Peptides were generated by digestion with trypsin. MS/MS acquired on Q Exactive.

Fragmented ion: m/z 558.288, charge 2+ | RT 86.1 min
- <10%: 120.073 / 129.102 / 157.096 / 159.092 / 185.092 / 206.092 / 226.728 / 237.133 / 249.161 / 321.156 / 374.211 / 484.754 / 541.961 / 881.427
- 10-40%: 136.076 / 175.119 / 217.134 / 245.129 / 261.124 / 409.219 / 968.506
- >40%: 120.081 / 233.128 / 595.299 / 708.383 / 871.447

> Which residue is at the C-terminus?
It is arginine (R).

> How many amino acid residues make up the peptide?
Residues: 8.

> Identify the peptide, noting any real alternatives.
1. FPYLWAYR (confidence 0.99)

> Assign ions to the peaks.
y5 at 708.383, y6 at 871.447, imm(F) at 120.081, y4 at 595.299, int PY-CO at 233.128, imm(Y) at 136.076, int PY at 261.124, y1 at 175.119, a2 at 217.134, y7 at 968.506, b2 at 245.129, y3 at 409.219, y2-NH3 at 321.156, imm(W) at 159.092, y7++ at 484.754

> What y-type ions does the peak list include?
y1, y3, y4, y5, y6 and y7.

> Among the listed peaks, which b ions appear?
b2.

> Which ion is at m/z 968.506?
The ion observed at m/z 968.506 is y7. It represents the last 7 residues (PYLWAYR), charge 1+.

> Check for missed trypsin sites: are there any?
No missed sites.